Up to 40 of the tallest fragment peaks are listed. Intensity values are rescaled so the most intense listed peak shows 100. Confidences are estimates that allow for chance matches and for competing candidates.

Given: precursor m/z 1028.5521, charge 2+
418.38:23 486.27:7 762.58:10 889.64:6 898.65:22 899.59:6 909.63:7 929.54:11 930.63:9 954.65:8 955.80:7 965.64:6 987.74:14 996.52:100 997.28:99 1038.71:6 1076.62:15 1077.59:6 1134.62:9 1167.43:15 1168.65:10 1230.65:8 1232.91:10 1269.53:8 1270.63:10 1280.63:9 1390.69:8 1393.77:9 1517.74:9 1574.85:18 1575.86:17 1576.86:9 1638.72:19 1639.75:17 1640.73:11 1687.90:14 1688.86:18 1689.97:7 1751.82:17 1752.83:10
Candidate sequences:
1. [iTRAQ8plex]-IGSAEFEELLLLM[Oxidation]DR | 0.90
Elemental formula: C84[13C]7H150N21[15N]O29S
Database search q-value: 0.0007
Measured neutral mass: 2055.090 Da
Order not fixed by the main ion series: G2-E5, L11-R15
Annotation: 418.38 b1 | 1638.72 y14 | 1639.75 y14 iso1 | 1167.43 b8 | 762.58 b5 | 1280.63 b9 | 1393.77 b10 | 909.63 b6 | 889.64 y7 | 1038.71 b7

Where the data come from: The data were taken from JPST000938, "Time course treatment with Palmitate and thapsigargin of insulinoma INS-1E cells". The sample is from Rattus rattus. The sample: material: INS-1E insulinoma cells; strain: INS-1E. The protease used was trypsin. Spectra were acquired by CID fragmentation; the instrument was LTQ Orbitrap Velos. Fragment m/z values are accurate only to about 0.5.